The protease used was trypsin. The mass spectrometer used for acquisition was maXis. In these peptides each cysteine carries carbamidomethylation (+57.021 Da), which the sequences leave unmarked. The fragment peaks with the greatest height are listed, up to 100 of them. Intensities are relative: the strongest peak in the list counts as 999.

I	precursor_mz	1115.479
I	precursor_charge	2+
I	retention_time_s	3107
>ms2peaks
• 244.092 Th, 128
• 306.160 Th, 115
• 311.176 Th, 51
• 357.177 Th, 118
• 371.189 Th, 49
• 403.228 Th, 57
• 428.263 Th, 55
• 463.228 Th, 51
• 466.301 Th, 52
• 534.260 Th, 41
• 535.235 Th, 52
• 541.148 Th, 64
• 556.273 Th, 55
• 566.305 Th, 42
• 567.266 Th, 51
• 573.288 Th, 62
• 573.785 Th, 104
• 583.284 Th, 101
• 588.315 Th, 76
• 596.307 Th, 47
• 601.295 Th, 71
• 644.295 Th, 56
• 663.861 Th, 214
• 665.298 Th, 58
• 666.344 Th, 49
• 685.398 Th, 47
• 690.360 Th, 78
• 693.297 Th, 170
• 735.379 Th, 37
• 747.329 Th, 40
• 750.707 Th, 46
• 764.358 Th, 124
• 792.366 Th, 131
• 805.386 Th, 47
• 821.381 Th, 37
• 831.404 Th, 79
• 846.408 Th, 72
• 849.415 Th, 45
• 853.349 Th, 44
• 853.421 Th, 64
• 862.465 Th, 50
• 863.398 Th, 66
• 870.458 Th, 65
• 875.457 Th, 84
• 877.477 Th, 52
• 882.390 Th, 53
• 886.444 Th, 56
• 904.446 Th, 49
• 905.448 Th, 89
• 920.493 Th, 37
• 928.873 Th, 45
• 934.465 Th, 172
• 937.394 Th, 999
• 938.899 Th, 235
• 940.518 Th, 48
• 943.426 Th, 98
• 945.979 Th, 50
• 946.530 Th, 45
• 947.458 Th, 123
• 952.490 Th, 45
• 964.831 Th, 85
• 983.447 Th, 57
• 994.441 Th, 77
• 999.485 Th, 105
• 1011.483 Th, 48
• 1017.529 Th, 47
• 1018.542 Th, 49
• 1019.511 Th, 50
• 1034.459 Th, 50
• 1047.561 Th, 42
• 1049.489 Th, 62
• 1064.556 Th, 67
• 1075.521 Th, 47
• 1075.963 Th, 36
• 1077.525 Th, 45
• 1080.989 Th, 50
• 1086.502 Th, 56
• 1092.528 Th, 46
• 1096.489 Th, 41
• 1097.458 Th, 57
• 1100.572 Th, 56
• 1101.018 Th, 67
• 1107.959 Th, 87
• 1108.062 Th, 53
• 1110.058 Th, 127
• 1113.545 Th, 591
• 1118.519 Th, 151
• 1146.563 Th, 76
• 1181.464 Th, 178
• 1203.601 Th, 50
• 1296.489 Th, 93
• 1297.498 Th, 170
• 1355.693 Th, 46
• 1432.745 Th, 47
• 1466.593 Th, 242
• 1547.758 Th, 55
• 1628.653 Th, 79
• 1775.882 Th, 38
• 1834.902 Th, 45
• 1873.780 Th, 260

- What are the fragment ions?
  306.16 is y2, 693.30 is y6, 792.37 is y7, 1181.46 is y10, 1296.49 is y11, 1466.59 is y13, 1873.78 is y16, 937.39 is y16 2+, 244.09 is b2, 357.18 is b3, 601.30 is b5, 764.36 is b6, 821.38 is b7, 934.47 is b8, 1049.49 is b9, 928.87 is y16-NH3 2+, 583.28 is b5-H2O, 747.33 is b6-NH3

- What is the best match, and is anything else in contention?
  ENIPFYGIDCNDVGTNDMR (0.99)

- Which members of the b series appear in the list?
  b2, b3, b5, b6, b7, b8 and b9.

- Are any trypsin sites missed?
  None present.